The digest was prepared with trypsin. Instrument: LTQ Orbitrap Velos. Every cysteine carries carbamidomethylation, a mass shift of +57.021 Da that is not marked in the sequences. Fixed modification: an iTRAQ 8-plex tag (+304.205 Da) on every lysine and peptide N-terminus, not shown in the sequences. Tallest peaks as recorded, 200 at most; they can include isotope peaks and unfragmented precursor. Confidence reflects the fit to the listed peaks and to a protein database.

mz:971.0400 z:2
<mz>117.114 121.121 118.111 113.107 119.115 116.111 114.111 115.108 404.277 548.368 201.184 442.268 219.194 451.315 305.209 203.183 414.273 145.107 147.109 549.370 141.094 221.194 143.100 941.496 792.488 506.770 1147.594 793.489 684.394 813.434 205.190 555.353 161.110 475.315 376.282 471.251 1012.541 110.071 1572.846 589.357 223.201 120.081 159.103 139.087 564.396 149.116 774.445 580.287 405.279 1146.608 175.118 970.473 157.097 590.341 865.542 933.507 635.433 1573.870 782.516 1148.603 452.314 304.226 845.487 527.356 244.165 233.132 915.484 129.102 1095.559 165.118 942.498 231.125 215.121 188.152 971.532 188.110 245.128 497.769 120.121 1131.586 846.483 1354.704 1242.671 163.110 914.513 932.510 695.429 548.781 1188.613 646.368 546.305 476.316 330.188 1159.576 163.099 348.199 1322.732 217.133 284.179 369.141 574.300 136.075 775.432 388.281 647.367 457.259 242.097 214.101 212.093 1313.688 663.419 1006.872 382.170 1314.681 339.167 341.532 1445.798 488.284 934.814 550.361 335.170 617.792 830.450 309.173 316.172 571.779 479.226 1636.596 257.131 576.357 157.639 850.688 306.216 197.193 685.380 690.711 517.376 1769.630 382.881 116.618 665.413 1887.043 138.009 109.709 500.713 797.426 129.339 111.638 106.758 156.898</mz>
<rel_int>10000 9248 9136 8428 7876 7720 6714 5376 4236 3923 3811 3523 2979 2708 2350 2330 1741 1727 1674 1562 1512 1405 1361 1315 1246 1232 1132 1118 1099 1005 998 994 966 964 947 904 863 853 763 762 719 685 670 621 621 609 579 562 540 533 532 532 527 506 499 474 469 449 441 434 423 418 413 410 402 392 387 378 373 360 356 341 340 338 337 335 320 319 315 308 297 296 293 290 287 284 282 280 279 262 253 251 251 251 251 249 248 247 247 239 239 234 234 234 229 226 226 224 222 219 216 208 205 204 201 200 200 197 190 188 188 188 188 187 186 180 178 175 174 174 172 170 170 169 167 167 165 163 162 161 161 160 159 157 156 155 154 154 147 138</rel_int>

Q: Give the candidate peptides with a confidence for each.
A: HLEEQAM(ox)FALK
Probability correct: 0.99

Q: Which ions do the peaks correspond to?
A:
- 451.315: y1
- 564.396: y2
- 635.433: y3
- 782.516: y4
- 442.268: b1
- 555.353: b2
- 684.394: b3
- 813.434: b4
- 941.496: b5
- 471.251: b5^2+
- 1012.541: b6
- 506.770: b6^2+
- 1159.576: b7
- 580.287: b7^2+
- 865.542: y5-CH4SO
- 497.769: b6-H2O^2+
- 571.779: b7-NH3^2+
- 414.273: a1
- 527.356: a2
- 110.071: Imm-H
- 305.209: intact tag
- 113.107: reporter
- 114.111: reporter
- 115.108: reporter
- 116.111: reporter
- 117.114: reporter
- 118.111: reporter
- 119.115: reporter
- 120.121: reporter
- 121.121: reporter
- 452.314: y1 13C
- 942.498: b5 13C